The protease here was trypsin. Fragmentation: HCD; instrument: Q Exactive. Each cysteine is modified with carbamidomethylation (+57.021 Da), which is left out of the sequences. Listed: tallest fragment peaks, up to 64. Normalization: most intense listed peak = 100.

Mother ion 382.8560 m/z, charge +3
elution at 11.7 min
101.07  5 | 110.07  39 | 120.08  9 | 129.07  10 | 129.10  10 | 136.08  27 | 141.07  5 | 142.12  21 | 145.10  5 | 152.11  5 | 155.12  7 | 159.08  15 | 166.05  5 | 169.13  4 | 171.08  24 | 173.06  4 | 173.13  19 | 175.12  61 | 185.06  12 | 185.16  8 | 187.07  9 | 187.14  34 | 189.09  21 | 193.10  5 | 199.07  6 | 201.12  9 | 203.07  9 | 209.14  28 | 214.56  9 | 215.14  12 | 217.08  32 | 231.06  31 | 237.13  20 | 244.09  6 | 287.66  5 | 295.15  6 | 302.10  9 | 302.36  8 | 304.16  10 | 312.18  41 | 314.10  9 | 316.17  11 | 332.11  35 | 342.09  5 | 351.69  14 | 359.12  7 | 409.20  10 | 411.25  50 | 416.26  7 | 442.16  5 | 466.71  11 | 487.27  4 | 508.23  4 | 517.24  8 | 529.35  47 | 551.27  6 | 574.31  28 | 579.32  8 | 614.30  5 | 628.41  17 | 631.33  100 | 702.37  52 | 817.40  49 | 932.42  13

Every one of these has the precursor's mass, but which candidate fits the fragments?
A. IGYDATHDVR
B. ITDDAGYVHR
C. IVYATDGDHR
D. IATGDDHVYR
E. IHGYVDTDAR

B, peptide ITDDAGYVHR. Matched b and y ions stand at 2 for A, 15 for B, 3 for C, 4 for D and 2 for E.

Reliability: secure, 99%
Marked peaks:
631.33: y5
175.12: y1
702.37: y6
411.25: y3
817.40: y7
312.18: y2
110.07: imm H
332.11: int(TDD)
187.14: a2
217.08: int(TD)
231.06: int(DD)
209.14: int(VH-CO)
574.31: y4
136.08: imm Y
189.09: int(TD-CO)
237.13: int(VH)
159.08: int(DA-CO)
351.69: y6++
932.42: y8
215.14: b2
316.17: y5++
466.71: y8++
129.07: int(AG)
409.20: y7++
203.07: int(DD-CO)
187.07: int(DA)
314.10: int(TDD-H2O)
302.10: int(DDA)
517.24: y9++
359.12: int(DDAG)
199.07: int(TD-H2O)
295.15: y2-NH3
244.09: int(DAG)
287.66: y4++
614.30: y5-NH3
101.07: int(AG-CO)
508.23: y9-H2O++